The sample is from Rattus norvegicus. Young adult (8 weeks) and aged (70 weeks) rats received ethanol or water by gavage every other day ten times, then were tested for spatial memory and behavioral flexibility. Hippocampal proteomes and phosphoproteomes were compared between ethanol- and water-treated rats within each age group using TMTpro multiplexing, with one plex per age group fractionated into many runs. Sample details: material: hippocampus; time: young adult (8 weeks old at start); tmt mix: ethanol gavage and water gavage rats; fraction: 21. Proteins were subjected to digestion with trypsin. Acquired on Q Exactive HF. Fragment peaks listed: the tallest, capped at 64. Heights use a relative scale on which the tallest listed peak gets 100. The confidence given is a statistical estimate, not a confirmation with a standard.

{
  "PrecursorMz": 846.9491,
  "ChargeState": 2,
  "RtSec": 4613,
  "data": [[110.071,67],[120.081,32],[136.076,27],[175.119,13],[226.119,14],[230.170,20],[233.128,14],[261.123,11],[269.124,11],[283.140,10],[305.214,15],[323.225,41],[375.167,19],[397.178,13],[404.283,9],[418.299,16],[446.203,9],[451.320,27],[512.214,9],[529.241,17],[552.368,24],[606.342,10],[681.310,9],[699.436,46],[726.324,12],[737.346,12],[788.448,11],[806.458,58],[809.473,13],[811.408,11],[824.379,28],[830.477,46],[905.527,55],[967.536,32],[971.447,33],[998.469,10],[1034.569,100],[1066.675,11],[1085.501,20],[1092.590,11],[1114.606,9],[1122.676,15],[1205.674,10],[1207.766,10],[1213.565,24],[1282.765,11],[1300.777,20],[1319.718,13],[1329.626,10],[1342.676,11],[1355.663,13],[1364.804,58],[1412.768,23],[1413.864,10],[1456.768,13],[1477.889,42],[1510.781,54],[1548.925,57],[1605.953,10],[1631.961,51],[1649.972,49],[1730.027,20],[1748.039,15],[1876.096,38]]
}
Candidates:
1) (+304.21)-IVYEGPELNHAF (uncertain)
Measured neutral mass: 1691.884 Da
Matched peaks:
imm. H 110.071
b11-NH3 1510.781
imm. F 120.081
imm. Y 136.076
b1 418.299
whole tag 305.214
b9 1319.718
b10 1456.768
b4 809.473
b7 1092.590
b8 1205.674